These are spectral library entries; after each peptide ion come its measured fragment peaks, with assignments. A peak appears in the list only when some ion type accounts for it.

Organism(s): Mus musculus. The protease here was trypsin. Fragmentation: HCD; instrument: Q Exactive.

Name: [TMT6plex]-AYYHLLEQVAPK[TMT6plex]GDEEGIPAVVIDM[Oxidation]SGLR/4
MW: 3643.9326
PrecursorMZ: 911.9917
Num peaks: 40
110.072 682 imm(H)
136.076 79 imm(Y)
141.102 243 int AP-CO
169.097 489 int AP
175.119 94 y(1)
183.150 70 int IP-CO
211.144 69 int IP
230.171 362 cleaved tag
243.134 59 int LE
268.166 258 int VAP
301.208 122 b(1)
367.234 74 int PAVV
371.193 56 int LEQ
382.700 999 b(4) 2+
436.277 72 a(2)
439.242 506 b(5) 2+
464.272 261 b(2)
495.785 211 b(6) 2+
515.295 305 y(5)-CH4SO
551.304 49 b(7)-H2O 2+
560.306 339 b(7) 2+
579.293 117 y(5)
599.340 95 a(3)
624.335 374 b(8) 2+
627.332 753 b(3)
630.319 113 y(6)-CH4SO
673.870 100 b(9) 2+
694.319 90 y(6)
736.396 78 a(4)
743.406 156 y(19) 3+
764.393 325 b(4)
807.402 114 y(7)
842.473 208 y(8)-CH4SO
877.478 155 b(5)
906.471 125 y(8)
941.544 95 y(9)-CH4SO
990.563 65 b(6)
1005.543 52 y(9)
1109.632 289 y(11)-CH4SO
1173.636 72 y(11)
Estimated confidence: very high

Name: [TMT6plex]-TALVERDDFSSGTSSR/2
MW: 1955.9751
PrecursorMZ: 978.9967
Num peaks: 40
112.087 144 imm(R-NH3)
158.093 143 y(1)-NH3
175.072 55 int SS
175.119 489 y(1)
230.171 379 cleaved tag
245.125 81 y(2)-NH3
262.151 97 y(2)
303.224 93 a(1)
331.218 400 b(1)
332.158 56 y(3)-NH3
349.184 79 y(3)
374.261 124 a(2)
384.245 89 b(2)-H2O
402.256 538 b(2)
450.232 60 y(4)
487.344 119 a(3)
507.254 88 y(5)
515.340 578 b(3)
565.307 183 b(8) 2+
594.287 87 y(6)
607.773 139 y(11) 2+
614.408 404 b(4)
681.318 71 y(7)
743.452 276 b(5)
810.375 195 y(8)-H2O
828.385 999 y(8)
882.935 63 b(15)-H2O 2+
891.934 77 b(15) 2+
892.438 96 b(15) 2+ isotope
899.555 102 b(6)
943.413 469 y(9)
969.987 372 parent-H2O 2+
970.487 857 parent-NH3 2+
997.557 116 b(7)-NH3
1014.580 290 b(7)
1040.429 55 y(10)-H2O
1041.426 64 y(10)-H2O isotope
1058.438 132 y(10)
1112.585 157 b(8)-NH3
1129.607 475 b(8)
Estimated confidence: very high

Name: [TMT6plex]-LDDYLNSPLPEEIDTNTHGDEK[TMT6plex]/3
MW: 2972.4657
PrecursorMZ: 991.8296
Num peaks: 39
110.072 356 imm(H)
136.076 121 imm(Y)
195.088 88 int HG
199.108 215 int PE-CO
227.103 377 int PE
228.135 61 int LN
230.170 999 cleaved tag
239.114 68 int TH
259.093 58 int EE
315.259 77 a(1)
343.255 125 b(1)
356.145 491 int PEE
376.276 624 y(1)
407.716 218 y(5) 2+
458.281 246 b(2)
469.228 76 int LPEE
487.307 91 y(2)-H2O
505.318 623 y(2)
573.308 888 b(3)
584.256 95 int PEEID
620.345 165 y(3)
660.337 83 y(4)-NH3
677.366 789 y(4)
736.372 514 b(4)
814.426 272 y(5)
821.461 76 a(5)
848.902 87 y(13)-NH3 2+
849.458 392 b(5)
857.412 108 y(13) 2+
915.472 158 y(6)
935.508 56 a(6)
963.499 250 b(6)
1022.537 77 a(7)
1029.517 65 y(7)
1032.516 253 b(7)-H2O
1050.531 257 b(7)
1130.568 98 y(8)
1245.595 105 y(9)
1260.668 196 b(9)
Estimated confidence: very high

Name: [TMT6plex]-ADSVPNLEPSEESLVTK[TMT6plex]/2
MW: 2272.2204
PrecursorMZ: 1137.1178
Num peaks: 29
212.103 143 int PN
230.170 683 cleaved tag
273.212 121 a(1)
301.207 205 b(1)
325.187 57 int PNL
376.276 283 y(1)
416.234 999 b(2)
443.176 60 int EPSE
454.229 52 int PNLE
475.272 226 a(3)
477.323 375 y(2)
485.256 176 b(3)-H2O
503.266 993 b(3)
574.339 515 a(4)
576.392 178 y(3)
584.324 132 b(4)-H2O
602.334 656 b(4)
643.294 18 int PSEESL
689.476 58 y(4)
776.508 120 y(5)
813.428 110 b(6)
898.521 59 a(7)
905.548 38 y(6)
926.513 59 b(7)
927.518 65 b(7) isotope
1055.559 118 b(8)
1218.678 195 y(9)
1671.893 72 y(13)
1672.897 88 y(13) isotope
Estimated confidence: very high

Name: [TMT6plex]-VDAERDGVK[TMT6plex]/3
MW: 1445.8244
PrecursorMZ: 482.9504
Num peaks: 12
102.056 248 imm(E)
230.170 999 cleaved tag
329.239 158 b(1)
376.275 652 y(1)
402.251 202 y(5) 2+
444.266 834 b(2)
458.240 108 b(6) 2+
475.345 118 y(2)
502.289 464 y(7) 2+
515.304 275 b(3)
532.367 395 y(3)
644.347 241 b(4)
Estimated confidence: very high

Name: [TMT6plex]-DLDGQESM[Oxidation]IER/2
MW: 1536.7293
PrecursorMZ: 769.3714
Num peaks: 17
102.055 171 imm(E)
158.092 116 y(1)-NH3
175.119 999 y(1)
230.170 613 cleaved tag
345.197 699 b(1)
430.285 117 a(2)
458.281 250 b(2)
573.308 798 b(3)
587.315 214 y(5)-CH4SO
630.327 71 b(4)
737.373 935 parent-CH4SO 2+
758.387 221 b(5)
887.428 237 b(6)
901.438 442 y(8)-CH4SO
956.456 50 b(7)-H2O
1057.500 61 b(8)-CH4SO
1129.546 55 y(10)-CH4SO
Estimated confidence: very high